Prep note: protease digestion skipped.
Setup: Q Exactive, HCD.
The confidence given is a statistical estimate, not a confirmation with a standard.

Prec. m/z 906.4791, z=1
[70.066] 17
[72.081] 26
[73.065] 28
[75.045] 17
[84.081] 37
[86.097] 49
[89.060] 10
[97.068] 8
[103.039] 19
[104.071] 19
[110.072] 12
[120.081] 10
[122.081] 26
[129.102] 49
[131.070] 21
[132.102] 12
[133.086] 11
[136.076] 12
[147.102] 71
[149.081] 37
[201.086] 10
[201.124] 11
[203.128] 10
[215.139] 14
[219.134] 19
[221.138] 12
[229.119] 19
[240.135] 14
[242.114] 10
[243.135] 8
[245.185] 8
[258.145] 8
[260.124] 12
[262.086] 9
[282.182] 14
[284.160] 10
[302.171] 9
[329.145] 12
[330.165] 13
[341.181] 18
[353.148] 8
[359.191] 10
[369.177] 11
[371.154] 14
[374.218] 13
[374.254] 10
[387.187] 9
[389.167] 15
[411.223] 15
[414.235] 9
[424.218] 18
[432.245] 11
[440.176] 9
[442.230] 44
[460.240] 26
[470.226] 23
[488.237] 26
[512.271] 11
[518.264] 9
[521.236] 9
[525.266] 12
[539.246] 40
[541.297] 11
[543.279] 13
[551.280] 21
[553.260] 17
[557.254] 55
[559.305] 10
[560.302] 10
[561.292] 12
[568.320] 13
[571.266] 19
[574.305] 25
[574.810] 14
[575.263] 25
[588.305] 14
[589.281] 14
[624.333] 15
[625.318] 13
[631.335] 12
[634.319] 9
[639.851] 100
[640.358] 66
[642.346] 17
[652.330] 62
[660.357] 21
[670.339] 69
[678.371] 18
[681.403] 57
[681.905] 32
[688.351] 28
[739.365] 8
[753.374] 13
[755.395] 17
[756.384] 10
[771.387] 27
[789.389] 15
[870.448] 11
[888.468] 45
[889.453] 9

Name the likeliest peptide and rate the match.
* VETGTSITV - 99%

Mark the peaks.
670.339 = b7-H2O | 557.254 = b6-H2O | 86.097 = imm. L/I | 888.468 = prec-H2O | 688.351 = b7 | 771.387 = b8-H2O | 460.240 = a5 | 488.237 = b5 | 72.081 = imm. V | 575.263 = b6 | 470.226 = b5-H2O | 660.357 = y7-H2O | 219.134 = y2 | 229.119 = b2 | 678.371 = y7 | 789.389 = b8 | 389.167 = int ETGT | 330.165 = b3 | 260.124 = int TGT | 201.124 = a2 | 369.177 = b4-H2O | 242.114 = int TGT-H2O | 359.191 = a4 | 559.305 = y6-H2O | 387.187 = b4 | 889.453 = prec-NH3 | 302.171 = a3

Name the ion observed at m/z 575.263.
m/z 575.263 = b6; the first 6 residues (VETGTS), charge 1+.

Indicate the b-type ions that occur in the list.
b2, b3, b4, b5, b6, b7 and b8.

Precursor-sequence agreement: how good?
m/z calculated: 906.4779. Resulting error: +1.4 ppm.

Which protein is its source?
Putative divalent cation/proton antiporter TMEM165 (TMEM165, Q9HC07), residues 216 to 224.